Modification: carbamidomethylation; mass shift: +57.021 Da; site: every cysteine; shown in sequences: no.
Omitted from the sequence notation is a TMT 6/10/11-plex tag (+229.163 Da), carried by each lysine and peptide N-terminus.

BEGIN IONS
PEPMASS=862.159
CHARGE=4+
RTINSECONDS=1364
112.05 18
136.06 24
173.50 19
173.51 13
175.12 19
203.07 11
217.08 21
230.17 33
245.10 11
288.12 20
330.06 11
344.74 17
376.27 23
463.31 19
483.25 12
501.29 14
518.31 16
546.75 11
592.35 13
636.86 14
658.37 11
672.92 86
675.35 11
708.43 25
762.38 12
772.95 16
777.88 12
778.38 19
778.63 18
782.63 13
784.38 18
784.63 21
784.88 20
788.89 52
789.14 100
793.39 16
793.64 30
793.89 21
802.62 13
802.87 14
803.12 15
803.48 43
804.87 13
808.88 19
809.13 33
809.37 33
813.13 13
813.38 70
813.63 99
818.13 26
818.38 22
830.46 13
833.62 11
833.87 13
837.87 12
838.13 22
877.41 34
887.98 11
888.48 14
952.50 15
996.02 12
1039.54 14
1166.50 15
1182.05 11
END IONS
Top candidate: AAESSSDSSDSDSSEDDEAPSKPAGTTK
How sure: 99%
Modified residues: only the fixed ones; Molecular formula: C130[13C]12H228N33[15N]3O62; Intensity explained: 28%; Bonds covered: 15 of 27; Protein: Nucleolar and coiled-body phosphoprotein 1 (NOLC1, Q14978); Location: 358-385; Observed mass: 3444.607 Da; Order taken from the database: A1-E3, S8-D10, S11-D12, P20-K22, P23-T27
Peak annotations:
- 376.27: y1
- 803.48: y6
- 672.92: y9^2
- 708.43: y10^2
- 772.95: y11^2
- 830.46: y12^2
- 887.98: y13^2
- 952.50: y14^2
- 996.02: y15^2
- 1039.54: y16^2
- 501.29: b3
- 675.35: b5
- 762.38: b6
- 877.41: b7
- 1166.50: b10
- 288.12: int. AES
- 230.17: cleaved tag
- 888.48: y13^2 isotope

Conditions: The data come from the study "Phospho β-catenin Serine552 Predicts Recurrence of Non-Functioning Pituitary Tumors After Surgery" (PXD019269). The sample analysed here came from Homo sapiens. Conditions of this sample: material: pituitary tumour tissue; clinical group: non-functioning pituitary tumour; extract: TiO2 phosphopeptide enrichment; tmt channels: non-invasive/non-recurrent (126), invasive (127, 129), recurrent (130); fraction: bRPLC fraction 10. The sample was digested using trypsin. Fragment spectra were generated by HCD and measured on LTQ Orbitrap.